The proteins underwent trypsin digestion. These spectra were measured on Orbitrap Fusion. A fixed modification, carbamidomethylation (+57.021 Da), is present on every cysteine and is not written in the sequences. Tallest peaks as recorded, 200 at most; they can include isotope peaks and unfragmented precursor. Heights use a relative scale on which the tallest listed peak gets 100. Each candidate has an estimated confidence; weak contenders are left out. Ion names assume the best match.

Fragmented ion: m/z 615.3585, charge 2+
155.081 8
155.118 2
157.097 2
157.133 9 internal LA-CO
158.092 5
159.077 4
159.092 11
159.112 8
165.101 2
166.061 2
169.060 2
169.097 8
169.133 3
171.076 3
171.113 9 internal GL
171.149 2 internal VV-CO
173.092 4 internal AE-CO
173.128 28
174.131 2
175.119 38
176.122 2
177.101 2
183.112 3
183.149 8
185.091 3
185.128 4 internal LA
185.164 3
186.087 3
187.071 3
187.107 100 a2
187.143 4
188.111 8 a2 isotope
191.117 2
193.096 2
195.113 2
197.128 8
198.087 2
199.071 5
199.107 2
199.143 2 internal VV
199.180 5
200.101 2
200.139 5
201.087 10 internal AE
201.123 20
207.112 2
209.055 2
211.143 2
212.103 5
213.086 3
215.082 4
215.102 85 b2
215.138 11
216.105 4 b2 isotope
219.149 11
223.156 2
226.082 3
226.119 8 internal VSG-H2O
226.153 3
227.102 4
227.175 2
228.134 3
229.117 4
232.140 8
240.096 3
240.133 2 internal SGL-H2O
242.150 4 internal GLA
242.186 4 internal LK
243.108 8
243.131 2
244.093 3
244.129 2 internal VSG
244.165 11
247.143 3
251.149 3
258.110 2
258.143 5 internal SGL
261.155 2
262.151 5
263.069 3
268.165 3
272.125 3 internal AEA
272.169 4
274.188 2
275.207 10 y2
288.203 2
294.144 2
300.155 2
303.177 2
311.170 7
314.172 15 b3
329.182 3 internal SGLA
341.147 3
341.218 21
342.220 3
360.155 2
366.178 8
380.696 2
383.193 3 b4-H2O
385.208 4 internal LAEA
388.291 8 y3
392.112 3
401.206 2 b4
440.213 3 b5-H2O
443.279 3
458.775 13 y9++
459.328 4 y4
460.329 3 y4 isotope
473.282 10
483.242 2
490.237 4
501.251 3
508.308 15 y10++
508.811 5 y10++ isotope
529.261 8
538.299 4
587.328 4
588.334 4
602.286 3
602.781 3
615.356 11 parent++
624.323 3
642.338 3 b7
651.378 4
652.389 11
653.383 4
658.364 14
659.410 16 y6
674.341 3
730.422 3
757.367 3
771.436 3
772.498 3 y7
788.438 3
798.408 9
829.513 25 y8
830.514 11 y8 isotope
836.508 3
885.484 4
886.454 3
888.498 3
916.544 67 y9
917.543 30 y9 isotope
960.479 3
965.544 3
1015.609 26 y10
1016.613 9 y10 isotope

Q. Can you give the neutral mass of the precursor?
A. It is 1228.702 Da, since (m/z − 1.00728) × 2 gives that value.

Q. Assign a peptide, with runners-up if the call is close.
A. DVVSGLAEALKK
Estimated confidence: 99%